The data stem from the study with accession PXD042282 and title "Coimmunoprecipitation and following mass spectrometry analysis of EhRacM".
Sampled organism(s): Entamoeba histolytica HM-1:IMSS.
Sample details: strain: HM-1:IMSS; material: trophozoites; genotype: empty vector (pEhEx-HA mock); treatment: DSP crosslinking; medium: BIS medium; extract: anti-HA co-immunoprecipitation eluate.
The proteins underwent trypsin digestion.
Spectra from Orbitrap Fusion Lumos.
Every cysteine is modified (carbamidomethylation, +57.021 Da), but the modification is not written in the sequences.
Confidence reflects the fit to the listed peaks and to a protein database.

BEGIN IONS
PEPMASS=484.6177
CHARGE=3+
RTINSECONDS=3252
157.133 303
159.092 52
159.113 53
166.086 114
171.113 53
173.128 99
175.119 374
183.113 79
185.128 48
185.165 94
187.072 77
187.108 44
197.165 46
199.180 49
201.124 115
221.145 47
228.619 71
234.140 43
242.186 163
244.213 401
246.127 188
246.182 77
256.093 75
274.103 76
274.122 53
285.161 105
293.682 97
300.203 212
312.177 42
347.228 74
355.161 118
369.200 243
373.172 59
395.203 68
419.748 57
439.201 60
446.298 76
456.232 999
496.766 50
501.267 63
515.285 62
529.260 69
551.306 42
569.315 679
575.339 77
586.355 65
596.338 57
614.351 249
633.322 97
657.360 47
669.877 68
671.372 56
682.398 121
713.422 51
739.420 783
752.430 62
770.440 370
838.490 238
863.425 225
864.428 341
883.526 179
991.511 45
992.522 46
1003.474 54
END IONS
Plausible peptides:
1) LKGESVVGLLSGHR - near certain, 99%
Modified residues: none
Chemical formula: C63H110N20O19
Mass error: +3.9 ppm
Matched intensity: 65%
Backbone bonds with an ion: 11 of 13
Taxon: Entamoeba histolytica
Neutral mass: 1450.831 Da
Order not fixed by the main ion series: G3-S5
Assigned peaks: 159.113 -> internal-SV-CO, 171.113 -> internal-GL, 173.128 -> internal-LS-CO, 175.119 -> y1, 183.113 -> internal-LS-H2O, 187.072 -> internal-GE, 187.108 -> internal-SV, 201.124 -> internal-LS, 228.619 -> y4++, 242.186 -> b2, 256.093 -> internal-GES-H2O, 274.103 -> internal-GES, 285.161 -> y5++, 312.177 -> y2, 369.200 -> y3, 373.172 -> internal-GESV, 395.203 -> internal-LSGH, 419.748 -> y8++, 439.201 -> y4-NH3, 456.232 -> y4, 515.285 -> b5, 551.306 -> y5-H2O, 569.315 -> y5, 586.355 -> a6, 596.338 -> b6-H2O, 614.351 -> b6, 669.877 -> y13++, 682.398 -> y6, 713.422 -> b7, 739.420 -> y7, 752.430 -> b8-H2O, 770.440 -> b8, 838.490 -> y8, 883.526 -> b9